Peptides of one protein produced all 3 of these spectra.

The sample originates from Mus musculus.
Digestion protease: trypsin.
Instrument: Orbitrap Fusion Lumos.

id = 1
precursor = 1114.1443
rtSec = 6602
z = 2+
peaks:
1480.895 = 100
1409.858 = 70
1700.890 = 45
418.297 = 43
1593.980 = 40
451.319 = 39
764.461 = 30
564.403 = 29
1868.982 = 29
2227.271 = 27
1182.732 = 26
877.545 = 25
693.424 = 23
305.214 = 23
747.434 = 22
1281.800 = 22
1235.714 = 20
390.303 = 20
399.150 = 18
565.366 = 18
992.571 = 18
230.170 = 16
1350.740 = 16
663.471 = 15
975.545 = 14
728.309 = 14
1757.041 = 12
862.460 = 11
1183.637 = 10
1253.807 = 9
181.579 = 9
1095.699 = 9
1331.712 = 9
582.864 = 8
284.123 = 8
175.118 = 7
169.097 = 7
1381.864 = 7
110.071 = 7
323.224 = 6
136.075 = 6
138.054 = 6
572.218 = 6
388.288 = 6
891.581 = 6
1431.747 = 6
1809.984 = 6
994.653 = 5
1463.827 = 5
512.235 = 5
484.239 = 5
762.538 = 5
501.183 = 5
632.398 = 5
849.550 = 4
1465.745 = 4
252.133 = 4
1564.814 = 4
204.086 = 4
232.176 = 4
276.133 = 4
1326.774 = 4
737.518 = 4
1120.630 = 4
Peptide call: (tmtpro)-IFQALN(deam)GATDEVVLK(tmtpro) (99%)
Ion assignments:
418.297	b1+
451.319	y1+
764.461	b4+
564.403	y2+
2227.271	parent+
877.545	b5+
693.424	b3+
305.214	intact tag
747.434	b4-NH3+
1235.714	y9+
390.303	a1+
565.366	b2+
992.571	b6+
1350.740	y10+
663.471	y3+
975.545	b6-NH3+
891.581	y5+
1809.984	y14+
1463.827	y11+
762.538	y4+
849.550	a5+
1465.745	b11+
1564.814	b12+
1120.630	b8+

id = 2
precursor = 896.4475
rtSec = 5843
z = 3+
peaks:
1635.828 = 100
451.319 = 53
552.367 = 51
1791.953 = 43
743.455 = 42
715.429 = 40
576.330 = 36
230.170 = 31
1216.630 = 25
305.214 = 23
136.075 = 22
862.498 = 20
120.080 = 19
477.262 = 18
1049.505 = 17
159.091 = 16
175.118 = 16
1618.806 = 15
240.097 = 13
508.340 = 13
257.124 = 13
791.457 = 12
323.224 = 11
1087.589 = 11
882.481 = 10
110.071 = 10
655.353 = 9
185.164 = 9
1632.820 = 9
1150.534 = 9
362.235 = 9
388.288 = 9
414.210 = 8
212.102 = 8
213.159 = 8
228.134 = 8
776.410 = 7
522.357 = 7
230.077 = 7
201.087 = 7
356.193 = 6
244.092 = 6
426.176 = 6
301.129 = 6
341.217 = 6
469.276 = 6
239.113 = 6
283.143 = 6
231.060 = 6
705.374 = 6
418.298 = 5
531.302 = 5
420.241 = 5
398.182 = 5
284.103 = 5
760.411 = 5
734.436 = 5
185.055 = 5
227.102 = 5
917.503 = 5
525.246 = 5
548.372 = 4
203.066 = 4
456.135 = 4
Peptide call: LVQQWNLQDNDDDQLFYTK(tmtpro) (99%)
Ion assignments:
451.319	y1+
552.367	y2+
715.429	y3+
305.214	intact tag
136.075	Y immonium
862.498	y4+
120.080	F immonium
159.091	W immonium
882.481	b7+
655.353	b5+
185.164	a2+
414.210	internal-WNL
213.159	b2+
356.193	internal-VQQ
341.217	b3+
469.276	b4+

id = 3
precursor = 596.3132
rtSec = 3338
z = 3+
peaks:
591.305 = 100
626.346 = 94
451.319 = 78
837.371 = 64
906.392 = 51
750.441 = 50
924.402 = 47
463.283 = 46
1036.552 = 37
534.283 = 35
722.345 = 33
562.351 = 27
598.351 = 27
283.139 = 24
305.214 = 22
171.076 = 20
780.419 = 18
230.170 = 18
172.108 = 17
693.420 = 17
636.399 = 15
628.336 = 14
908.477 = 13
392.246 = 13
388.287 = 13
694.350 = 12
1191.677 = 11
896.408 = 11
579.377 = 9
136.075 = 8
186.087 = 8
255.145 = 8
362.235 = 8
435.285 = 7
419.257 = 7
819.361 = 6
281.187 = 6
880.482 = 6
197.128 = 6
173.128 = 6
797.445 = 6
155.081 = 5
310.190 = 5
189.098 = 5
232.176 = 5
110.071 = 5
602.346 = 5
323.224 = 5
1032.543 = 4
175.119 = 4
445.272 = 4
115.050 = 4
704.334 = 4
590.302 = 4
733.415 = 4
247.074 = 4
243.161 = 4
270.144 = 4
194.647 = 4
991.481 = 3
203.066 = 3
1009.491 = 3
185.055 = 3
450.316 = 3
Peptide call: (tmtpro)-GGDGMN(deam)SIGGGQK(tmtpro) (99%)
Ion assignments:
591.305	b4+
451.319	y1+
837.371	b6+
906.392	b7-H2O+
750.441	y5+
924.402	b7+
534.283	b3+
722.345	b5+
562.351	y2-NH3+
305.214	intact tag
693.420	y4+
636.399	y3+
694.350	a5+
896.408	a7+
579.377	y2+
186.087	internal-GQ
362.235	b1+
419.257	b2+
819.361	b6-H2O+
310.190	y3-NH3++
115.050	internal-GG
704.334	b5-H2O+
733.415	y5-NH3+
247.074	internal-MN(deam)
203.066	internal-N(deam)S
185.055	internal-N(deam)S-H2O

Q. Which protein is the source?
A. Procollagen-lysine,2-oxoglutarate 5-dioxygenase 2 (Plod2, Q9R0B9).

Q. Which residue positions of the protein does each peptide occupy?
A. GGDGMNSIGGGQK (77-89), LVQQWNLQDNDDDQLFYTK (179-197), IFQALNGATDEVVLK (218-232).

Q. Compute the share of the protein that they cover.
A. Coverage: 47 of 737 residues, 6%.